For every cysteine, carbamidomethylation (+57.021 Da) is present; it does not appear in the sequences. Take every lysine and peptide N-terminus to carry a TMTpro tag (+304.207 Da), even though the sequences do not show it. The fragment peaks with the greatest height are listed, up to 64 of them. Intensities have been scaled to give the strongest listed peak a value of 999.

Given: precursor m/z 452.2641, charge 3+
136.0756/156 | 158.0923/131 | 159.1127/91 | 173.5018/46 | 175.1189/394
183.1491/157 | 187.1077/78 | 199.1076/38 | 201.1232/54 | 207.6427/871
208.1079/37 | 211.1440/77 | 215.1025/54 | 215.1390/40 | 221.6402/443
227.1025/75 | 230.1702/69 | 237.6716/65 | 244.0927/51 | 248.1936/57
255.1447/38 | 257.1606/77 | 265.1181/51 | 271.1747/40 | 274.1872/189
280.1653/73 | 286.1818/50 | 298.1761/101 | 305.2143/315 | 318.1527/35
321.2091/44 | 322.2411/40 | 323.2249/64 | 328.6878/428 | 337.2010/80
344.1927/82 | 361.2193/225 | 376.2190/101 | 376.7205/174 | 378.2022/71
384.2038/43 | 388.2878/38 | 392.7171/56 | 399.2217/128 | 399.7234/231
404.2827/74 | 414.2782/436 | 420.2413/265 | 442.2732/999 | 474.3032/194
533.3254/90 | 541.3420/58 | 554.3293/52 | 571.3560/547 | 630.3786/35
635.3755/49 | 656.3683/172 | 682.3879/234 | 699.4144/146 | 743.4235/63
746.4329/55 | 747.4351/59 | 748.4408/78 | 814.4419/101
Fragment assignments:
- b1, 442.2732
- y5, 571.3560
- b1^2, 221.6402
- a1, 414.2782
- b3^2, 328.6878
- y1, 175.1189
- cleaved tag, 305.2143
- y6-17, 682.3879
- y3, 361.2193
- y4, 474.3032
- y2, 274.1872
- b3, 656.3683
- internal PL-28, 183.1491
- y6, 699.4144
- y1-17, 158.0923
- y7, 814.4419
- internal PLS, 298.1761
- internal SV-28, 159.1127
- y3-17, 344.1927
- internal SV, 187.1077
- internal PL, 211.1440
- y2-17, 257.1606
- internal PLS-18, 280.1653
- b2, 541.3420
- b4^2, 392.7171
- internal VD, 215.1025
- internal LS, 201.1232
- y5-17, 554.3293
- internal DQ, 244.0927
- y5^2, 286.1818
- b4-17^2, 384.2038
- b2^2, 271.1747
Peptide matches:
1. HVDQPLSVR | 99%
Modifications: only the fixed ones; Elemental formula: C53[13C]7H100N16[15N]2O17; Calculated monoisotopic mass: 1353.7689 Da; Precursor error: +1.1 ppm; Explained intensity: 65%; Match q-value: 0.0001; Observed mass: 1353.770 Da

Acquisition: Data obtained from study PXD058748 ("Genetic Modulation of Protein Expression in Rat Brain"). The sample analysed here came from Rattus norvegicus. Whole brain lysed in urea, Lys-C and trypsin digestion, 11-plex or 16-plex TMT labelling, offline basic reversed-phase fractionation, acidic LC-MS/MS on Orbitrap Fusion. Conditions of this sample: material: whole brain. The proteins underwent trypsin digestion. Note that the data were acquired on Orbitrap Fusion with HCD fragmentation.